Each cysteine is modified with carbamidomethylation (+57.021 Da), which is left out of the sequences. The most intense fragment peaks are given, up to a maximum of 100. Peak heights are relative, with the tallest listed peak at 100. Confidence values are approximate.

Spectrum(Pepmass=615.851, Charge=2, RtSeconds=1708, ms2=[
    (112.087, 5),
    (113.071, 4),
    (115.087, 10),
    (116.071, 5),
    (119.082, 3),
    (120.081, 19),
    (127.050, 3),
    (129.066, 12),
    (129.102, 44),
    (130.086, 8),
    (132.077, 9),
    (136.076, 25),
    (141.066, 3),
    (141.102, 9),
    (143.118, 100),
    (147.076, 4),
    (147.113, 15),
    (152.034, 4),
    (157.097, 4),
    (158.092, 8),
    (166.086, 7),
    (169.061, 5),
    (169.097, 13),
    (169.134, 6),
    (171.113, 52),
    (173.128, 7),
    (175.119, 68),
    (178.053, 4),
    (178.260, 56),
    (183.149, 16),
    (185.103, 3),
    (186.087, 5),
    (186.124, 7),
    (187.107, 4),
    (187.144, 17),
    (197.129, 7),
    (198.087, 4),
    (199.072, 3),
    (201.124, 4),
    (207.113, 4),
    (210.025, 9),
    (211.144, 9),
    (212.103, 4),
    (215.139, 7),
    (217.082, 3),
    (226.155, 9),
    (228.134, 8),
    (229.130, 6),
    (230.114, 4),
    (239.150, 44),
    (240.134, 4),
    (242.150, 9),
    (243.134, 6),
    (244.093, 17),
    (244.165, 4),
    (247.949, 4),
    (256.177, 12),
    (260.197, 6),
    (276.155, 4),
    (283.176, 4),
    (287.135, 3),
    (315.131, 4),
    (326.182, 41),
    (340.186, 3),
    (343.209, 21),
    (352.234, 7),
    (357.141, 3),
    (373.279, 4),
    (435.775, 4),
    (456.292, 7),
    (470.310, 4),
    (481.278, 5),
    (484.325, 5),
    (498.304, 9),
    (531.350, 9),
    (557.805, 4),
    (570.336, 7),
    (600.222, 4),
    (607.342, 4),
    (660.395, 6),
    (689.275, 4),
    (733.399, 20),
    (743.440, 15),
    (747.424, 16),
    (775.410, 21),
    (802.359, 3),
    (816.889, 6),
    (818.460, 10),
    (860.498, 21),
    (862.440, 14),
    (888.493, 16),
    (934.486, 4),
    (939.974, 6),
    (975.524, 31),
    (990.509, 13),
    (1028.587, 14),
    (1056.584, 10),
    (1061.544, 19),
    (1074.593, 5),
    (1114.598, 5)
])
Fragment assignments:
* 175.119 = y1
* 343.209 = y3
* 456.292 = y4
* 570.336 = y5
* 733.399 = y6
* 862.440 = y7
* 975.524 = y8
* 256.177 = b2
* 498.304 = b4
* 775.410 = b6
* 888.493 = b7
* 1056.584 = b9
* 158.092 = y1-NH3
* 229.130 = y2-NH3
* 326.182 = y3-NH3
* 1114.598 = y9-NH3
* 557.805 = y9-NH3++
* 239.150 = b2-NH3
* 352.234 = b3-NH3
* 481.278 = b4-NH3
* 470.310 = a4
* 860.498 = a7
* 1028.587 = a9
* 607.342 = parent-NH3++
* 112.087 = imm(R-NH3)
* 136.076 = imm(Y)
Top candidate: VRLEYNIPAR (prob. 99%)
Modified residues: none
Theoretical neutral mass: 1229.6881 Da
Stretches of unproven order: V1-R2, P8-A9

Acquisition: The proteins were cleaved with trypsin. Measured on Orbitrap Fusion Lumos (HCD).